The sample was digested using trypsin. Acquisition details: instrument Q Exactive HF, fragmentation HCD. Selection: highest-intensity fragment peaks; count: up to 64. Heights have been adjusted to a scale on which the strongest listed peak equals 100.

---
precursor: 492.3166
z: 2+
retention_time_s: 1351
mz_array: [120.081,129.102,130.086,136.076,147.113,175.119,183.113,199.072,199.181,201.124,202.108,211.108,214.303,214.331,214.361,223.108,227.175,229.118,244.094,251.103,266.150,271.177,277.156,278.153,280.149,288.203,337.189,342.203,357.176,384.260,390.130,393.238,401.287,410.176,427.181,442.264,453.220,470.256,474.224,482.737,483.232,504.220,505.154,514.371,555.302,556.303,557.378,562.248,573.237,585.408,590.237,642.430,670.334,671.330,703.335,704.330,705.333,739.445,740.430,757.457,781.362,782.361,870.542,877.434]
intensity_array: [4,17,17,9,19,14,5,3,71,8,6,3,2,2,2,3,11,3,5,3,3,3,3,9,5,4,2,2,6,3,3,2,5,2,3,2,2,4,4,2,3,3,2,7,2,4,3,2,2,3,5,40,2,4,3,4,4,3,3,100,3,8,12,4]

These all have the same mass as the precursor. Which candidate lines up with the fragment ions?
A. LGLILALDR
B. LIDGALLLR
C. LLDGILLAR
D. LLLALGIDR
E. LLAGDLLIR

Candidate B.

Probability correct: 99%
Annotation: 757.457 -> y7; 199.181 -> a2; 642.430 -> y6; 175.119 -> y1; 870.542 -> y8; 227.175 -> b2; 201.124 -> internal ID-CO; 514.371 -> y4; 357.176 -> internal IDGA; 244.094 -> internal DGA; 401.287 -> y3; 470.256 -> b5; 288.203 -> y2; 229.118 -> internal ID; 740.430 -> y7-NH3; 585.408 -> y5; 739.445 -> y7-H2O; 271.177 -> y2-NH3; 384.260 -> y3-NH3; 442.264 -> a5; 342.203 -> b3